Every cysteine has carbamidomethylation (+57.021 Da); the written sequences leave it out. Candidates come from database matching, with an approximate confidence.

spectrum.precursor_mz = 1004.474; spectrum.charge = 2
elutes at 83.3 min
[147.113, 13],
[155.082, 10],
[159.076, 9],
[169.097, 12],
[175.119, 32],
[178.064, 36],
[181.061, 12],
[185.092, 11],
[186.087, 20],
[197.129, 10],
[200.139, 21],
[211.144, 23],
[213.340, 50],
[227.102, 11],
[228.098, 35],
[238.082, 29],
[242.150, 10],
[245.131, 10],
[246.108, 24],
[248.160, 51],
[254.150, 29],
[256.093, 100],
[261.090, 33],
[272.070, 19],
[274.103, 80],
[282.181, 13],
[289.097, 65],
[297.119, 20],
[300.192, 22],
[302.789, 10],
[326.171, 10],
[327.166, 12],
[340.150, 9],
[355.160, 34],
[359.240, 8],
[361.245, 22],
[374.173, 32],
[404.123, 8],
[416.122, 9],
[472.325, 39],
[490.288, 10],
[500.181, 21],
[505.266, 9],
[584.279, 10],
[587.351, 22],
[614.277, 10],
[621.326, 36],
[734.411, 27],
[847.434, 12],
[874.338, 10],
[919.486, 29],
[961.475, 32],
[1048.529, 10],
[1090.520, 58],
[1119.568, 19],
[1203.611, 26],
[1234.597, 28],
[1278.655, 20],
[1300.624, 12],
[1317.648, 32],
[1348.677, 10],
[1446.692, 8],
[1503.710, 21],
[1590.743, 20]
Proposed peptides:
* DGTVCQLDAEGQLMEITK (very strong)
Modifications: only the fixed ones | Monoisotopic mass: 2006.9289 Da | Explained intensity: 34% | Organism: Saccharomyces cerevisiae
Ions assigned: 256.093 = b(3)-H2O, 274.103 = b(3), 248.160 = y(2), 621.326 = y(5), 355.160 = b(4)-H2O, 374.173 = LME internal, 919.486 = y(8), 1234.597 = y(11), 734.411 = y(6), 246.108 = a(3), 361.245 = y(3), 1119.568 = y(10), 147.113 = y(1), 490.288 = y(4), 1048.529 = y(9)

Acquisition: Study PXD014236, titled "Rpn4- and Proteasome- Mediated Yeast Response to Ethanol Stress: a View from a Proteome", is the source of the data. The material is from Saccharomyces cerevisiae. Experimental condition: medium: YPD. Digestion was done with trypsin. The instrument used was Q Exactive HF.